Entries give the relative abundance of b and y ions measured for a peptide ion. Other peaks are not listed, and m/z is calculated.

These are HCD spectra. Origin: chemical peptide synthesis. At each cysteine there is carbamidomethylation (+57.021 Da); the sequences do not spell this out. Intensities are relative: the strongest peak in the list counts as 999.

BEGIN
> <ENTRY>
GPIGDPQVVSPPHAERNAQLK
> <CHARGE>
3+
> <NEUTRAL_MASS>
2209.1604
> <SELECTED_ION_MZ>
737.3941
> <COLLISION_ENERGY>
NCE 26
Peak m/z	rel. int.	assignment
147.113	79	y1
155.081	170	b2
268.166	82	b3
325.187	85	b4
440.214	330	b5
630.844	94	y11^2
674.360	156	y12^2
723.894	195	y13^2
773.428	103	y14^2
837.458	75	y15^2
885.984	999	y16^2
943.498	136	y17^2
972.008	478	y18^2
1028.550	93	y19^2
1260.681	93	y11
1347.713	85	y12
END

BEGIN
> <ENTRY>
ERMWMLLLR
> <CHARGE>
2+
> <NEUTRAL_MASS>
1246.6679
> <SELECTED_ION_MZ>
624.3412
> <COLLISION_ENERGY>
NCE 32
Peak m/z	rel. int.	assignment
175.119	761	y1
286.151	134	b2
288.203	102	y2
401.287	137	y3
424.201	74	b6^2
514.371	83	y4
559.820	999	y8^2
645.412	249	y5
734.311	103	b5
831.491	231	y6
847.395	290	b6
960.479	313	b7
962.531	418	y7
1073.563	281	b8
END

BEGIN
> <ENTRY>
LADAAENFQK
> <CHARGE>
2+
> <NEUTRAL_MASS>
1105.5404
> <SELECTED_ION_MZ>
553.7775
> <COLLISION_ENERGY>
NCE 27
Peak m/z	rel. int.	assignment
147.113	57	y1
185.128	446	b2
275.171	39	y2
300.155	249	b3
368.685	7	y6^2
371.193	82	b4
404.203	7	y7^2
422.240	44	y3
442.230	32	b5
461.717	15	y8^2
497.235	22	y9^2
536.283	105	y4
571.272	11	b6
665.325	219	y5
685.315	7	b7
736.362	393	y6
807.400	259	y7
832.384	17	b8
922.427	999	y8
960.442	10	b9
993.464	327	y9
END

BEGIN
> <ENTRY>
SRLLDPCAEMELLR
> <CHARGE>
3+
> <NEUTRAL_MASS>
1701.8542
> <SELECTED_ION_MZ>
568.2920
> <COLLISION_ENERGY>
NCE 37
Peak m/z	rel. int.	assignment
175.119	175	y1
244.140	41	b2
288.203	71	y2
293.171	6	b5^2
341.698	30	b6^2
357.224	43	b3
401.287	165	y3
421.713	19	b7^2
457.232	28	b8^2
470.309	114	b4
530.330	238	y4
559.770	19	y9^2
585.336	999	b5
661.370	363	y5
682.388	95	b6
790.413	314	y6
842.419	76	b7
861.450	360	y7
913.456	49	b8
1021.481	92	y8
1042.499	59	b9
1118.533	16	y9
END

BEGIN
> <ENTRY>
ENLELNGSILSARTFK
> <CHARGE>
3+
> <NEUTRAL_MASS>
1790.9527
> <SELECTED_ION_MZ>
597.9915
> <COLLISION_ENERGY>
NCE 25
Peak m/z	rel. int.	assignment
147.113	31	y1
244.093	160	b2
357.177	34	b3
540.314	228	y10^2
597.336	711	y11^2
653.878	999	y12^2
709.399	238	y6
718.399	812	y13^2
774.941	386	y14^2
822.483	66	y7
831.962	28	y15^2
END

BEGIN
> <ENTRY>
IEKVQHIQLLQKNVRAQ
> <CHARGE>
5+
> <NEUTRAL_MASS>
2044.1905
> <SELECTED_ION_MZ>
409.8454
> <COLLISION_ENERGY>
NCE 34
Peak m/z	rel. int.	assignment
147.076	150	y1
218.114	14	y2
243.134	116	b2
357.221	17	y9^3
358.214	102	y6^2
368.211	147	b6^2
371.229	18	b3
374.215	275	y3
422.243	85	y7^2
424.753	75	b7^2
473.283	669	y4
478.785	76	y8^2
488.782	186	b8^2
535.327	76	y9^2
545.324	69	b9^2
587.326	999	y5
599.357	42	y10^2
715.421	463	y6
724.428	93	y12^2
735.415	189	b6
843.480	219	y7
848.499	51	b7
956.564	78	y8
976.557	48	b8
1069.648	34	y9
1089.641	22	b9
1197.706	32	y10
END

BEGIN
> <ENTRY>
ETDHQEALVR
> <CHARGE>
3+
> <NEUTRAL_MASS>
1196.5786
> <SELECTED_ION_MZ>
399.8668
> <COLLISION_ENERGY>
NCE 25
Peak m/z	rel. int.	assignment
175.119	257	y1
194.139	77	y3^2
274.187	686	y2
387.271	999	y3
426.738	107	y7^2
458.309	433	y4
484.251	259	y8^2
534.775	128	y9^2
587.351	51	y5
715.410	58	y6
END

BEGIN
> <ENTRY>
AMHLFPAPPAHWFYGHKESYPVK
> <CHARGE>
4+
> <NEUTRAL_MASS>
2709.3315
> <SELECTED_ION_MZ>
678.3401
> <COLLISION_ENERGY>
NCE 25
Peak m/z	rel. int.	assignment
147.113	16	y1
203.085	3	b2
340.144	46	b3
343.234	9	y3
349.178	12	b6^2
384.697	13	b7^2
425.737	6	y7^2
433.223	11	b8^2
453.228	42	b4
494.267	3	y8^2
559.944	9	y13^3
585.797	10	b11^2
600.296	52	b5
615.974	13	y15^3
620.965	3	b16^3
648.325	164	y16^3
663.663	3	b17^3
672.004	12	y17^3
678.837	999	b12^2
697.349	5	b6
704.355	74	y18^3
722.372	14	y6
753.378	77	y19^3
768.386	62	b7
770.883	21	y12^2
790.042	3	b20^3
791.072	3	y20^3
822.393	22	b21^3
833.903	3	b14^2
836.759	6	y21^3
839.412	14	y13^2
850.467	5	y7
855.416	17	b22^3
862.414	6	b15^2
874.931	7	y14^2
923.457	63	y15^2
971.984	37	y16^2
1007.502	6	y17^2
1033.529	9	b10
1056.029	10	y18^2
1129.563	3	y19^2
END

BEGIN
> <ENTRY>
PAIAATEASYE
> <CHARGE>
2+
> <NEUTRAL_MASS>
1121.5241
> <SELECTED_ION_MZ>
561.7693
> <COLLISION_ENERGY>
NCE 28
Peak m/z	rel. int.	assignment
148.060	999	y1
169.097	123	b2
282.181	125	b3
311.124	912	y2
353.218	172	b4
398.156	114	y3
424.255	214	b5
469.193	57	y4
525.303	141	b6
598.235	34	y5
654.346	233	b7
725.383	254	b8
812.415	305	b9
END